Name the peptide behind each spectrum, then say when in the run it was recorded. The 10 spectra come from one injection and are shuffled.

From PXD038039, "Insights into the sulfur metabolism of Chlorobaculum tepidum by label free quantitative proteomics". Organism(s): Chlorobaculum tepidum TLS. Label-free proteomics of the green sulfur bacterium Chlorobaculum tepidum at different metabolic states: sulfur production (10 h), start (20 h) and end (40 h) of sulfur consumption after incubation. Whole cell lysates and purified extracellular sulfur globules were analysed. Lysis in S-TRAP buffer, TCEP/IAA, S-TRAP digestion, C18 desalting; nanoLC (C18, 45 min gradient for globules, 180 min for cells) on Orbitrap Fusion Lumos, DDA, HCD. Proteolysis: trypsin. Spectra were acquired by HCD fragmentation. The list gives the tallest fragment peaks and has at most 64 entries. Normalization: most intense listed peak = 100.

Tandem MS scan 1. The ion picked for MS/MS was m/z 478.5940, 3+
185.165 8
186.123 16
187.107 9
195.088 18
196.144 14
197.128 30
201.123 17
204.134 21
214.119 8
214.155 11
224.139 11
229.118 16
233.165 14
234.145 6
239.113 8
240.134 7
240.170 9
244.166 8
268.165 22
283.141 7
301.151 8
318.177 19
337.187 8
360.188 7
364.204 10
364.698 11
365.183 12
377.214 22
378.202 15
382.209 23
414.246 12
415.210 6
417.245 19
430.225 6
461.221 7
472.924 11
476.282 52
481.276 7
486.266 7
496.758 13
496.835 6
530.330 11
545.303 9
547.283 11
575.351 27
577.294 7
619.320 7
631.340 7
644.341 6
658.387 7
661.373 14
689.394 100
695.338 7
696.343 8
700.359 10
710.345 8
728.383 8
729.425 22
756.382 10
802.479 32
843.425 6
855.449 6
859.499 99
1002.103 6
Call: QLVTHGHMLVNGK
Conf.: confident
Fragment assignments: 186.123 (y2-H2O); 187.107 (y2-NH3); 204.134 (y2); 214.155 (a2); 224.139 (b2-H2O); 301.151 (y3-NH3); 318.177 (y3); 378.202 (b7-H2O++); 417.245 (y4); 496.758 (y9++); 530.330 (y5); 547.283 (y10++); 619.320 (b6-NH3); 644.341 (b12++); 661.373 (y6); 756.382 (b7-NH3); 855.449 (y8)
Retention time: 74.8 min

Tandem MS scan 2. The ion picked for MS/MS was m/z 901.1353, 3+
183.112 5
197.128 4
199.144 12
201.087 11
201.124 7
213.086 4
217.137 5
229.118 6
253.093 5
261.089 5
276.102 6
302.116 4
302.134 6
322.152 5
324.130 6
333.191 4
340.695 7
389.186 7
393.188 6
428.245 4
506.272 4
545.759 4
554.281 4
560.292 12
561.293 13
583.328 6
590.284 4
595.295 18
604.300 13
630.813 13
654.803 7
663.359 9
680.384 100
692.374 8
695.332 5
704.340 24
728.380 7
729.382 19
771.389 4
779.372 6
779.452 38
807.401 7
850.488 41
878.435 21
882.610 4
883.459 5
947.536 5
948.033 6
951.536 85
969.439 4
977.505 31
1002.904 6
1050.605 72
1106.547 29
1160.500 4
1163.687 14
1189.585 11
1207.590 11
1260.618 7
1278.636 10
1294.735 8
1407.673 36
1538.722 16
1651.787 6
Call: VVENLHDAVETAEMIVTAVPSHALR
Conf.: confident
Fragment assignments: 183.112 (VT-H2O internal); 197.128 (VP internal); 199.144 (b2); 201.087 (AE internal); 201.124 (VT internal); 229.118 (VE internal); 253.093 (HD internal); 261.089 (EM internal); 302.134 (ETA internal); 322.152 (PSH internal); 324.130 (HDA internal); 340.695 (y6++); 393.188 (PSHA internal); 506.272 (PSHAL internal); 583.328 (y5); 595.295 (b11-H2O++); 604.300 (b11++); 630.813 (b12-H2O++); 663.359 (y6-NH3); 680.384 (y6); 692.374 (b6); 695.332 (b13-H2O++); 704.340 (b13++); 779.452 (y7); 807.401 (b7); 850.488 (y8); 878.435 (b8); 951.536 (y9); 977.505 (b9); 1050.605 (y10); 1106.547 (b10); 1163.687 (y11); 1189.585 (b11-H2O); 1207.590 (b11); 1260.618 (b12-H2O); 1278.636 (b12); 1294.735 (y12); 1407.673 (b13); 1538.722 (b14); 1651.787 (b15)
Retention time: 179.8 min

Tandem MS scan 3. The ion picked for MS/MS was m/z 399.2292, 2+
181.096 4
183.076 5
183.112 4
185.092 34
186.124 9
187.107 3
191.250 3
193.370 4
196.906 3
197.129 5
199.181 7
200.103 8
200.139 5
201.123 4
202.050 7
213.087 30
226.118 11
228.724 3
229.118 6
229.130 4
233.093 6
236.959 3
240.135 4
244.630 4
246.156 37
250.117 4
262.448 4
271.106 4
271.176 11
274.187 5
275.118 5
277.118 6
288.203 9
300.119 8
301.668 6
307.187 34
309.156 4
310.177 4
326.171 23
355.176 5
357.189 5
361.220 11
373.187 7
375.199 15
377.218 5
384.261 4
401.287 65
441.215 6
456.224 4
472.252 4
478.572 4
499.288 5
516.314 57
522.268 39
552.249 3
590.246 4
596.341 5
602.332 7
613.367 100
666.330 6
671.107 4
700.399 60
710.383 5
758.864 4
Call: PSPDILR
Conf.: confident
Fragment assignments: 185.092 (b2); 201.123 (DI-CO internal); 213.087 (PD internal); 229.118 (DI internal); 271.176 (y2-NH3); 288.203 (y2); 300.119 (SPD internal); 307.187 (y5++); 326.171 (PDI internal); 384.261 (y3-NH3); 401.287 (y3); 499.288 (y4-NH3); 516.314 (y4); 596.341 (y5-NH3); 613.367 (y5); 700.399 (y6)
Retention time: 68.9 min

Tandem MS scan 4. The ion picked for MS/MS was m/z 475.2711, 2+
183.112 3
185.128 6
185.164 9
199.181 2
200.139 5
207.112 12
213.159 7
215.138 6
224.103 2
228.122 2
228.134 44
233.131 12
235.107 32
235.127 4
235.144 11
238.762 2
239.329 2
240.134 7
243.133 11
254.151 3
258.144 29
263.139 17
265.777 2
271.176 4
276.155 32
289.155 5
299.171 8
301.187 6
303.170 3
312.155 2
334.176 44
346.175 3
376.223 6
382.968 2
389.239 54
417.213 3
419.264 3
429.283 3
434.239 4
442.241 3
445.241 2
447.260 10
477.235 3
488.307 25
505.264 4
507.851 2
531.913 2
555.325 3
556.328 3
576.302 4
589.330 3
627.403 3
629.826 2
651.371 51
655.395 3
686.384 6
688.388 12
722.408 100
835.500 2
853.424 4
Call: GGIAYVLEK
Conf.: confident
Fragment assignments: 185.128 (IA internal); 185.164 (VL-CO internal); 200.139 (a3); 207.112 (AY-CO internal); 213.159 (VL internal); 215.138 (LE-CO internal); 228.134 (b3); 235.107 (AY internal); 235.144 (YV-CO internal); 243.133 (LE internal); 258.144 (y2-H2O); 263.139 (YV internal); 271.176 (a4); 276.155 (y2); 299.171 (b4); 334.176 (AYV internal); 376.223 (YVL internal); 389.239 (y3); 447.260 (IAYV internal); 488.307 (y4); 505.264 (YVLE internal); 651.371 (y5); 722.408 (y6); 835.500 (y7)
Retention time: 95.2 min

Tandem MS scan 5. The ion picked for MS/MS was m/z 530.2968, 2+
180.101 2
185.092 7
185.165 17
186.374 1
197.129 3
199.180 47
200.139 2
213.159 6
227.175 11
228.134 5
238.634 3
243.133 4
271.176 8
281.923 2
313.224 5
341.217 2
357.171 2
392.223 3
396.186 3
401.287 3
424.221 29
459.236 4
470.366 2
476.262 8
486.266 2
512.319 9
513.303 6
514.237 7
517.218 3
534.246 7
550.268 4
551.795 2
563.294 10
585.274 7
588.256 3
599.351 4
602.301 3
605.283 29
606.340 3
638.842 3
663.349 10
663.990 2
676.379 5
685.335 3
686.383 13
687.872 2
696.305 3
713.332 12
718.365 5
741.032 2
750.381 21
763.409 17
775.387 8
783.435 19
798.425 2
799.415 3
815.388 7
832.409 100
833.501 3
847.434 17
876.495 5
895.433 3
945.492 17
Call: ILGGIANMNR picked at isotope +1
Conf.: probable
Fragment assignments: 199.180 (a2); 227.175 (b2); 228.134 (LGG internal); 313.224 (a4); 341.217 (b4); 517.218 (y4-NH3); 534.246 (y4); 588.256 (y5-NH3); 605.283 (y5); 718.365 (y6); 775.387 (y7); 815.388 (y8-NH3); 832.409 (y8); 945.492 (y9)
Another precursor seems to contribute: IVPSLEM[Oxidation]VR (2+), giving 213.159 (b2); 550.268 (y4); 663.349 (y5); 750.381 (y6); 847.434 (y7)
Retention time: 92.2 min

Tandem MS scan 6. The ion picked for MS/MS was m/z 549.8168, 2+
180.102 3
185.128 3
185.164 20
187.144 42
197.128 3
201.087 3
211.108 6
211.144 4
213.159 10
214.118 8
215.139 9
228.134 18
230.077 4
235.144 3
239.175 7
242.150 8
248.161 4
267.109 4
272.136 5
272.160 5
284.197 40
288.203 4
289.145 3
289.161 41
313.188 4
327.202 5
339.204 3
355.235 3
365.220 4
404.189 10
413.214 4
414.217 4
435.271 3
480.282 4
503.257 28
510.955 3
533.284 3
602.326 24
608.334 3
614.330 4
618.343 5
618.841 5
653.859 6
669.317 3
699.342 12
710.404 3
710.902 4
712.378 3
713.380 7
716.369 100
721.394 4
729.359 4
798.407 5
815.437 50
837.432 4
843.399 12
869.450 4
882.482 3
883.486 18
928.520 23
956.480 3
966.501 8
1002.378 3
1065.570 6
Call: GILVNVVDNR
Conf.: confident
Fragment assignments: 185.164 (LV-CO internal); 213.159 (LV internal); 214.118 (VN internal); 230.077 (DN internal); 272.136 (y2-NH3); 284.197 (b3); 289.161 (y2); 313.188 (VNV internal); 327.202 (LVN internal); 404.189 (y3); 480.282 (b5-NH3); 503.257 (y4); 602.326 (y5); 699.342 (y6-NH3); 716.369 (y6); 798.407 (y7-NH3); 815.437 (y7); 928.520 (y8)
Retention time: 107.9 min

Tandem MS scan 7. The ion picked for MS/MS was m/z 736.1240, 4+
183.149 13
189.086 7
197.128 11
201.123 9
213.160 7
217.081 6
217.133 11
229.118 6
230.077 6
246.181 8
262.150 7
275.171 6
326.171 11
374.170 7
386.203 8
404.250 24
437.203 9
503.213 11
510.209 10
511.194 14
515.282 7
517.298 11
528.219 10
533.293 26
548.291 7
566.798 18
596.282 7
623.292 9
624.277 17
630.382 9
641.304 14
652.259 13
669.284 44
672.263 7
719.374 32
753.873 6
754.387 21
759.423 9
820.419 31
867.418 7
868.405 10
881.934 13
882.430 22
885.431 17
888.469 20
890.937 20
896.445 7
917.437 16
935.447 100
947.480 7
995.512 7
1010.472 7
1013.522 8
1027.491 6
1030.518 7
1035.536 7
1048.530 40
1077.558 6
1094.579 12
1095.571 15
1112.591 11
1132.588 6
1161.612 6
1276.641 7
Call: QFHDILMKVPLDNNDLIDTWEGTVK
Conf.: confident
Fragment assignments: 189.086 (DT-CO internal); 197.128 (VP internal); 201.123 (TV internal); 217.081 (DT internal); 229.118 (DI internal); 230.077 (DN internal); 246.181 (y2); 326.171 (PLD internal); 404.250 (y4); 510.209 (b4-H2O); 511.194 (b4-NH3); 515.282 (y5-H2O); 528.219 (b4); 533.293 (y5); 548.291 (b9-NH3++); 623.292 (b5-H2O); 624.277 (b5-NH3); 641.304 (b5); 669.284 (PLDNND internal); 719.374 (y6); 754.387 (b6); 820.419 (y7); 867.418 (b7-H2O); 868.405 (b7-NH3); 881.934 (b15-H2O++); 882.430 (b15-NH3++); 885.431 (b7); 890.937 (b15++); 917.437 (y8-H2O); 935.447 (y8); 947.480 (b16++); 995.512 (b8-H2O); 1013.522 (b8); 1030.518 (y9-H2O); 1048.530 (y9); 1094.579 (b9-H2O); 1095.571 (b9-NH3); 1112.591 (b9); 1161.612 (y10); 1276.641 (y11)
Retention time: 174.5 min

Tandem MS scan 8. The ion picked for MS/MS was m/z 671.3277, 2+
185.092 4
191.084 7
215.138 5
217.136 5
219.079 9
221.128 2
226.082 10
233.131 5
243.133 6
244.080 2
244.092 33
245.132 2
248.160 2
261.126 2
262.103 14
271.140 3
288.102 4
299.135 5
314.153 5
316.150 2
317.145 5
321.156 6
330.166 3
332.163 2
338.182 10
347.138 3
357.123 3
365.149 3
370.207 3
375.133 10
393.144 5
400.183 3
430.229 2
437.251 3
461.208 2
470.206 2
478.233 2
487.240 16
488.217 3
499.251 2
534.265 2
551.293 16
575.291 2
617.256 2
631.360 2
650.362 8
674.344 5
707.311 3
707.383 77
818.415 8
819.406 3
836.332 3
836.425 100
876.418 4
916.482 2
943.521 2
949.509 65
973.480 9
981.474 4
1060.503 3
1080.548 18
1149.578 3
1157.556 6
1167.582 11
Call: SSSMLEGVNVYR
Conf.: confident
Fragment assignments: 191.084 (SM-CO internal); 215.138 (LE-CO internal); 217.136 (ML-CO internal); 219.079 (SM internal); 243.133 (LE internal); 244.092 (b3-H2O); 245.132 (ML internal); 262.103 (b3); 271.140 (GVN internal); 314.153 (SML-H2O internal); 321.156 (y2-NH3); 332.163 (SML internal); 338.182 (y2); 365.149 (a4); 370.207 (GVNV internal); 375.133 (b4-H2O); 393.144 (b4); 400.183 (EGVN internal); 437.251 (y3); 461.208 (SMLE internal); 488.217 (b5-H2O); 534.265 (y4-NH3); 551.293 (y4); 575.291 (y10-H2O++); 617.256 (b6-H2O); 650.362 (y5); 707.383 (y6); 818.415 (y7-H2O); 819.406 (y7-NH3); 836.425 (y7); 949.509 (y8); 1080.548 (y9); 1149.578 (y10-H2O); 1167.582 (y10)
Retention time: 98.8 min

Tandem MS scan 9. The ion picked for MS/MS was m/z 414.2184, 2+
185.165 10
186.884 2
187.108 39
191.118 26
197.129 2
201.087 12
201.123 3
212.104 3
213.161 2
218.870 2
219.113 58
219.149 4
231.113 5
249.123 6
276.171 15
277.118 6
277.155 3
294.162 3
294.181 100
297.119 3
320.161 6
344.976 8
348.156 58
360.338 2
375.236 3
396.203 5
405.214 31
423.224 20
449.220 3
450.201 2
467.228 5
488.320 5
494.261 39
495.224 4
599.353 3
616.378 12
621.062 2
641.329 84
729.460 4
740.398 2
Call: SVFAEFK
Conf.: confident
Fragment assignments: 187.108 (b2); 191.118 (FA-CO internal); 201.087 (AE internal); 219.113 (FA internal); 249.123 (EF-CO internal); 276.171 (y2-H2O); 277.118 (EF internal); 277.155 (y2-NH3); 294.181 (y2); 348.156 (FAE internal); 405.214 (b4); 423.224 (y3); 494.261 (y4); 495.224 (FAEF internal); 641.329 (y5); 740.398 (y6)
Retention time: 96.8 min

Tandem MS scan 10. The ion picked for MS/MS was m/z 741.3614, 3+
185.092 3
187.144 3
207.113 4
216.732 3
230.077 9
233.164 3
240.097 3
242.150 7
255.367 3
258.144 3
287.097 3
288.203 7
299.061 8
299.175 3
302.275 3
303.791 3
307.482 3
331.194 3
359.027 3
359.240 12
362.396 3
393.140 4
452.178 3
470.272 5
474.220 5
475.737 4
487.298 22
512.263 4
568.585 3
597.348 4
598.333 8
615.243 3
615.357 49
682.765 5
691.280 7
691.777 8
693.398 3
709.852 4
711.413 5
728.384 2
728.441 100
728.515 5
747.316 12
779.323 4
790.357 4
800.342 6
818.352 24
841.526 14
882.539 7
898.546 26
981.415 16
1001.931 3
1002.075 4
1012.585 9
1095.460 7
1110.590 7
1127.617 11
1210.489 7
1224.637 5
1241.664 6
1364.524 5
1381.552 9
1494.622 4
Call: KTEDGSEAYNDNGILQQAIR
Conf.: confident
Fragment assignments: 230.077 (ND internal); 242.150 (LQ internal); 287.097 (DNG internal); 288.203 (y2); 331.194 (a3); 359.240 (y3); 393.140 (YND internal); 470.272 (y4-NH3); 474.220 (b4); 487.298 (y4); 598.333 (y5-NH3); 615.357 (y5); 682.765 (b13-NH3++); 691.280 (b13++); 691.777 (b13++ iso1); 711.413 (y6-NH3); 728.441 (y6); 747.316 (b7); 790.357 (a8); 800.342 (b8-H2O); 818.352 (b8); 841.526 (y7); 898.546 (y8); 981.415 (b9); 1012.585 (y9); 1095.460 (b10); 1110.590 (y10-NH3); 1127.617 (y10); 1210.489 (b11); 1224.637 (y11-NH3); 1241.664 (y11); 1364.524 (b13-NH3); 1381.552 (b13); 1494.622 (b14)
Retention time: 99.8 min